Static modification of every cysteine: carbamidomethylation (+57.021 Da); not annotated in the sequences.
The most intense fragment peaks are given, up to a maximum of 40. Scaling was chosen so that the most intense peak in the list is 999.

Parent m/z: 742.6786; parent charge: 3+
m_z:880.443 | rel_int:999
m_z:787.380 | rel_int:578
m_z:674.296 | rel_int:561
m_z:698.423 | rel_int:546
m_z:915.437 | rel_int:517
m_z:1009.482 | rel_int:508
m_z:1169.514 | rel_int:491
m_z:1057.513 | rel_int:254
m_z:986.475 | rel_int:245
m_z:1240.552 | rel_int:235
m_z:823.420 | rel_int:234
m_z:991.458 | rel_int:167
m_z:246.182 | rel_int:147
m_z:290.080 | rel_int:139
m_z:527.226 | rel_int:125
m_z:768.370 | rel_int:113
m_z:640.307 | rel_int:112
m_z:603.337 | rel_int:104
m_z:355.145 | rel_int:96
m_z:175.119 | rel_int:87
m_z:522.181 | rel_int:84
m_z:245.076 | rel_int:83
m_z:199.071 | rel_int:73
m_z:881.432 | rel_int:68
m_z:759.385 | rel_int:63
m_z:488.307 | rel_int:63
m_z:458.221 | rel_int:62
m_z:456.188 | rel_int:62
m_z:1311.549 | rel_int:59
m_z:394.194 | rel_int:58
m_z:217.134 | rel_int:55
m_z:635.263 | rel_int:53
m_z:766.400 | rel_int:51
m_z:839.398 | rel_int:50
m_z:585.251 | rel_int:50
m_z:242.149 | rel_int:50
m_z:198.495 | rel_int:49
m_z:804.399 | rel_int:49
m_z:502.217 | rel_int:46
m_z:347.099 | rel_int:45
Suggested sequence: FPPCTALQAACEGGYDEIVK (prob. 0.98)
Modifications: only the fixed ones; Bonds covered: 14 of 19; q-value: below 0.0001; Source protein: Nephrocystin 3-like N-terminal domain-containing protein (SMACR_04673, A0A8S8ZQF2); Protein positions: 1283-1302; Protein's organism: Sordaria macrospora; Observed mass: 2225.014 Da; Residues whose order the peaks leave open: F1-P2, P3-C4, T5-A6, E17-I18, V19-K20
Peak identities: a(2) = 217.134 | LQ internal = 242.149 | DE internal = 245.076 | y(2) = 246.182 | CE internal = 290.080 | CEG internal = 347.099 | PPC internal = 355.145 | PPCT internal = 456.188 | y(4) = 488.307 | b(4) = 502.217 | PPCTA internal = 527.226 | y(5) = 603.337 | b(6) = 674.296 | a(7) = 759.385 | y(6) = 766.400 | b(7) = 787.380 | y(7) = 823.420 | y(8) = 880.443 | b(8) = 915.437 | b(9) = 986.475 | y(18)^2 = 991.458 | y(9) = 1009.482 | b(10) = 1057.513 | y(10) = 1169.514 | y(11) = 1240.552

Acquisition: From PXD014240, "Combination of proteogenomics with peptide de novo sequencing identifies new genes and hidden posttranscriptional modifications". Source organism: Sordaria macrospora. Recorded for this sample: strain: R19027 (wild type); genotype: wild type; genome: PRJNA391581; material: mycelium; time: 7 days; medium: BMM liquid medium; method: trypsin digestion, pH 8. The protein sample was treated with trypsin for digestion.